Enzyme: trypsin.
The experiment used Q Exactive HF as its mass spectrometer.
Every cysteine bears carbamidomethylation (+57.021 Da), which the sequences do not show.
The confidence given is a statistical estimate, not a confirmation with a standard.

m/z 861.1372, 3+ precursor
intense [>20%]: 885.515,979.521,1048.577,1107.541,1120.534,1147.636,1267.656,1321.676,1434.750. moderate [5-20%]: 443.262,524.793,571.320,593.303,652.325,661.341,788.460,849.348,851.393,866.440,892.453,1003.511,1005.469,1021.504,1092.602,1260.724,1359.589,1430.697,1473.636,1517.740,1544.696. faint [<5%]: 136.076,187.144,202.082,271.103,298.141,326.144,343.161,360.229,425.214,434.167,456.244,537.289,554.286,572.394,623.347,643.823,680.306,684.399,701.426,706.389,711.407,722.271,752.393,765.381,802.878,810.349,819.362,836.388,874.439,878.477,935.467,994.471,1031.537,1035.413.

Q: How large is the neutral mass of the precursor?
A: The expression (m/z − 1.00728) × 3 evaluates to 2580.390 Da.

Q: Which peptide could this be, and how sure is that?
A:
#1 TLTAVHENILNDLVYPSEIVGKR: high

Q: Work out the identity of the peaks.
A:
360.229: y3
572.394: y5
701.426: y6
788.460: y7
885.515: y8
443.262: y8++
1048.577: y9
524.793: y9++
1147.636: y10
1260.724: y11
623.347: b6
752.393: b7
866.440: b8
979.521: b9
1092.602: b10
1321.676: b12
661.341: b12++
1434.750: b13
684.399: y6-NH3
1031.537: y9-NH3
425.214: b8-NH3++
652.325: b12-H2O++
187.144: a2
343.161: LND internal
456.244: ILND internal
136.076: immonium Y

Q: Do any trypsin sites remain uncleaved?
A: Uncut after K22; total 1.

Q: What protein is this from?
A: 40S ribosomal protein S7 (PPAR00522_LOCUS22298, A0A7S0YU64, Polytomella parva), residues 116 to 138.

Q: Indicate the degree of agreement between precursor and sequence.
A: The mass error is -0.5 ppm, as the calculated m/z is 861.1377.

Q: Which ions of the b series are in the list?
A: b6, b7, b8, b9, b10, b12 and b13.